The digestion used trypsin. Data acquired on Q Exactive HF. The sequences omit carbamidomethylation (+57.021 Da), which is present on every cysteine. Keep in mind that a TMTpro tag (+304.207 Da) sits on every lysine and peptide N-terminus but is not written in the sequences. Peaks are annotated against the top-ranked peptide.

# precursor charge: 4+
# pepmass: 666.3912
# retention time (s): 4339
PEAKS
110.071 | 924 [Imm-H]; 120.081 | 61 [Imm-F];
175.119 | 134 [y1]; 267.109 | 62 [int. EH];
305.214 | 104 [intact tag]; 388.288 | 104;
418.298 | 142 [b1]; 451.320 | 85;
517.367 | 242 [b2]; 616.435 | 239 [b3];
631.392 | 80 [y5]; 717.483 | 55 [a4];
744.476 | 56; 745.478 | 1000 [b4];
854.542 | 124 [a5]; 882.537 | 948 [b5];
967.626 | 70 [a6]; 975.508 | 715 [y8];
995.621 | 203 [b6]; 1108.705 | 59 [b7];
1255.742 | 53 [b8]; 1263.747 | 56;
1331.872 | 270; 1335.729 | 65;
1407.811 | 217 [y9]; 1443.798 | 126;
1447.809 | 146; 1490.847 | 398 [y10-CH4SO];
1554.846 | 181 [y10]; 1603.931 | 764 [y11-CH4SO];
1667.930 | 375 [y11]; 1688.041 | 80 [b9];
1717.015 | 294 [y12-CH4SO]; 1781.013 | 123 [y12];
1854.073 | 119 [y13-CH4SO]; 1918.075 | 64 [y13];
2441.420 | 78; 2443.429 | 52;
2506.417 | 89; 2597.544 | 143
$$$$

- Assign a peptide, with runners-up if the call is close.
  IVVEHIIM[+15.9949]KPSCPLFVR, confident, 99%

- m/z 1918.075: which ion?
  Ion: y13. m/z: 1918.075. Corresponds to the last 13 residues (HIIMKPSCPLFVR), charge 1+.

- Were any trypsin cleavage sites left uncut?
  No.

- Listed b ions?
  b1, b2, b3, b4, b5, b6, b7, b8 and b9.